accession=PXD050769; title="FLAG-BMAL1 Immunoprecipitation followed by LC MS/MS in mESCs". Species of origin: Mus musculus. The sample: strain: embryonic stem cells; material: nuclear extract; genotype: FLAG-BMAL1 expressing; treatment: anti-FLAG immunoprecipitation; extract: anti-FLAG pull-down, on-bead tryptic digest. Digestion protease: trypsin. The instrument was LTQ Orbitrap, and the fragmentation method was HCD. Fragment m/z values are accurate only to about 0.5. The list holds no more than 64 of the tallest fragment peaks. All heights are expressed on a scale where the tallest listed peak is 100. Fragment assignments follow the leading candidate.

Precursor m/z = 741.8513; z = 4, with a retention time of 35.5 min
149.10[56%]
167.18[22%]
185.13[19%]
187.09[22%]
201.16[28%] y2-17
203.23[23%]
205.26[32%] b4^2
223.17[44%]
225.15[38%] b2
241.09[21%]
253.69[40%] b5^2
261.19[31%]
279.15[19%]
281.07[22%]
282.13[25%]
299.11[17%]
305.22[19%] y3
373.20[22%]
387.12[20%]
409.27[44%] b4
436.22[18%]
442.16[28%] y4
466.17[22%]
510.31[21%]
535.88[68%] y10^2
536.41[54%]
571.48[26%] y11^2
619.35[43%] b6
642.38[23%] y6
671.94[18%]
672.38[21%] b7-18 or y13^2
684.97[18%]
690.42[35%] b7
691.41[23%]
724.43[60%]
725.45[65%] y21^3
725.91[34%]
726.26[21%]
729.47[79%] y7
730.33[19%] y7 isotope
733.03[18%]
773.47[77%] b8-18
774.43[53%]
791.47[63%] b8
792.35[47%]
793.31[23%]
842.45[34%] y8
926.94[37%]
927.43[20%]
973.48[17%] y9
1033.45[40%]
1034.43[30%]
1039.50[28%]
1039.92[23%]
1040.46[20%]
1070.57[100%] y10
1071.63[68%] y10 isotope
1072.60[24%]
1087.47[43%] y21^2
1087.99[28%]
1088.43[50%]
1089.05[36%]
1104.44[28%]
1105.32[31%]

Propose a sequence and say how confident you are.
HSPSPIATPPSQSSSC(cam)SDAPMLSTVHSAK (confidence 0.99)

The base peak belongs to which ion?
Assignment for m/z 1070.57: y10, i.e. the last 10 residues (PMLSTVHSAK), charge 1+.

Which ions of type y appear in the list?
y3, y4, y6, y7, y8, y9, y10, y11 and y21.

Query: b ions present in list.
b2, b4, b5, b6, b7 and b8.

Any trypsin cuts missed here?
It has none.